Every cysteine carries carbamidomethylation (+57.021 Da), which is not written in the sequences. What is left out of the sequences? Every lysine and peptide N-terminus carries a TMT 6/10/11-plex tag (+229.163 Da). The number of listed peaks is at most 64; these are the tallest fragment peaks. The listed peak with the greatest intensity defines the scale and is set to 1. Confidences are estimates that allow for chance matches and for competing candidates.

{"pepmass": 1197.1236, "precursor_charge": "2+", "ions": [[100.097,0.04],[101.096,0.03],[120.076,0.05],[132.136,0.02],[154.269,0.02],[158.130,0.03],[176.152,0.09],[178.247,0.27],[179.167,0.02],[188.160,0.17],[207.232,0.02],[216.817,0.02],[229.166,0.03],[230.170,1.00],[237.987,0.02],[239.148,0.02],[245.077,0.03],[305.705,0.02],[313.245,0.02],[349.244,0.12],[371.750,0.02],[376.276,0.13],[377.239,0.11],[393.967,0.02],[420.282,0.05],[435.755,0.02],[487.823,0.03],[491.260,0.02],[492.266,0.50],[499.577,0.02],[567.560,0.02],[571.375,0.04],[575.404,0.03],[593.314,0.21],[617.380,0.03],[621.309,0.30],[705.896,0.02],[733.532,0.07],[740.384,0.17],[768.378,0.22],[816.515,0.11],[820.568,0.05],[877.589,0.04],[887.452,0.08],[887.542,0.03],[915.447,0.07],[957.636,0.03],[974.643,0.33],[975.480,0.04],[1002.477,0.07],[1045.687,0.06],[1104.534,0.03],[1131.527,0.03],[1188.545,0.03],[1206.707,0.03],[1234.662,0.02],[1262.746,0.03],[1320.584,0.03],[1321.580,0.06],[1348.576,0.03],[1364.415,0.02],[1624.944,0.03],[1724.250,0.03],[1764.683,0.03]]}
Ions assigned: {"tag ion": 230.170, "int. DE": 245.077, "a1": 349.244, "y1": 376.276, "b1": 377.239, "b2": 492.266, "a3": 593.314, "b3": 621.309, "y2": 733.532, "a4": 740.384, "b4": 768.378, "y3": 820.568, "y4": 877.589, "a5": 887.452, "b5": 915.447, "y5": 974.643, "b6": 1002.477, "y6": 1045.687, "b7": 1131.527, "b8": 1188.545, "a9": 1320.584, "b9": 1348.576}
Possible peptides:
* FDEFFSEGCAPGSKK 0.99
PTMs: only the fixed ones
Molecular formula: C100[13C]12H168N21[15N]3O31S
Mass error: -0.6 ppm
Explained intensity: 68%
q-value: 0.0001
Protein's organism: Homo sapiens
Order not shown by the fragments: none

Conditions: Taxon: Homo sapiens. Conditions of this sample: material: secretome (cell culture supernatant). Protease for the digest: trypsin. Measured on Q Exactive.